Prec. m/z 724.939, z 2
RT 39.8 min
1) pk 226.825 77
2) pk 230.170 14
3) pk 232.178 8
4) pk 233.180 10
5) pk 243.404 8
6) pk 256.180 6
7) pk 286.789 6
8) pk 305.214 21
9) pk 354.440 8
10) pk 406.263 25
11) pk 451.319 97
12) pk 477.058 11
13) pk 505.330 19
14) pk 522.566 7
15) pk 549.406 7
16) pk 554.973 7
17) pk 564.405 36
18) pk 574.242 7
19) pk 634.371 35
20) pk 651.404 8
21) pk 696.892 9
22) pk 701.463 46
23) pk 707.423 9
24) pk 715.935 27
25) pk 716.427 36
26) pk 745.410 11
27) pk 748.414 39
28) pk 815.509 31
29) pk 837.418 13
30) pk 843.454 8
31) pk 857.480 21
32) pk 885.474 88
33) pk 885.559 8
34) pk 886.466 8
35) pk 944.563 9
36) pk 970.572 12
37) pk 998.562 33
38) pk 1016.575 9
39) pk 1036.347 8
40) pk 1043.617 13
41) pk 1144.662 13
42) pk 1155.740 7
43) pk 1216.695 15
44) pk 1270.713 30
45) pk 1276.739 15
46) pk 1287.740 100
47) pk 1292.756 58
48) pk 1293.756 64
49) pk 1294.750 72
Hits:
- [TMTpro]-TVENHIK[TMTpro]	almost certain
Modifications: a TMTpro tag on the N-terminus and a TMTpro tag on K7
Formula: C52[13C]14H111N13[15N]4O18
Intensity explained: 46%
Bond coverage: 6 of 6
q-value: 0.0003
Protein match: Carboxyl-terminal protease (ctpA, Q6MRC0)
Location: 219-225
Organism: Bdellovibrio bacteriovorus
Neutral mass: 1447.863 Da
Order taken from the database: none
Fragment assignments:
| m/z | ion |
|---|---|
| 305.214 | tag ion |
| 406.263 | b1 |
| 451.319 | y1 |
| 505.330 | b2 |
| 564.405 | y2 |
| 634.371 | b3 |
| 701.463 | y3 |
| 715.935 | precursor-H2O²⁺ |
| 716.427 | precursor-NH3²⁺ |
| 748.414 | b4 |
| 815.509 | y4 |
| 857.480 | a5 |
| 885.474 | b5 |
| 998.562 | b6 |
| 1043.617 | y6 |

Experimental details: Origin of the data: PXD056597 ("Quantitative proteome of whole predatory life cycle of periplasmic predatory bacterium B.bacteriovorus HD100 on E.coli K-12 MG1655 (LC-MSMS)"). The specimen is from Bdellovibrio bacteriovorus HD100. Protease: trypsin. Tandem mass spectra were obtained on Orbitrap Fusion Lumos.